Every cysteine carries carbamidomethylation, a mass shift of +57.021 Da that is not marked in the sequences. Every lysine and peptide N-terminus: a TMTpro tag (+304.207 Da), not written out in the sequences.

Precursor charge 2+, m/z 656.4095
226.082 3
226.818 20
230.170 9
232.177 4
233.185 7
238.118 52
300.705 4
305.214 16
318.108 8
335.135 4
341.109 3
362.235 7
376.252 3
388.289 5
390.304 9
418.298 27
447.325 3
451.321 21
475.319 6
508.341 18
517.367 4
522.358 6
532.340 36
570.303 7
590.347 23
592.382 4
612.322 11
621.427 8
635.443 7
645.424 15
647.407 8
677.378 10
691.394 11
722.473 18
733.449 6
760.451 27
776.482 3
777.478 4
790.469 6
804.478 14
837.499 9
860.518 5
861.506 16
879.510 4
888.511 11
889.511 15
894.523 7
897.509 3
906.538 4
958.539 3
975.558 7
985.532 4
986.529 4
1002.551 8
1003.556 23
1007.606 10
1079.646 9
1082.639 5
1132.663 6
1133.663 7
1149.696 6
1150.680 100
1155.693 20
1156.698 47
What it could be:
1) GIDTLGK (secure, 99%)
Modifications: only the fixed ones
Error: -0.8 ppm
Protein match: Putative Zn-dependent protease (tldD, Q6MPA1)
Measured neutral mass: 1310.804 Da
Peaks accounted for:
451.321,y1
508.341,y2
621.427,y3
722.473,y4
837.499,y5
362.235,b1
475.319,b2
590.347,b3
691.394,b4
804.478,b5
861.506,b6
447.325,a2
776.482,a5
647.407,parent-H2O 2+
305.214,intact tag

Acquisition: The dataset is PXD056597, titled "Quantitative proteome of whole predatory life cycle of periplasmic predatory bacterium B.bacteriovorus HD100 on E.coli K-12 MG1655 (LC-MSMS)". The sample derives from Bdellovibrio bacteriovorus HD100. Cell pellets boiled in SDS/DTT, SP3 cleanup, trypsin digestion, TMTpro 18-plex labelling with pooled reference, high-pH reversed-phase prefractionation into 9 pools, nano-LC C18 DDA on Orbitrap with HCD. Recorded for this sample: strain: HD100 and K-12 MG1655; material: cell pellet; genotype: wild type; medium: Ca/HEPES buffer. Proteins were digested with trypsin. Instrument: Orbitrap Fusion Lumos.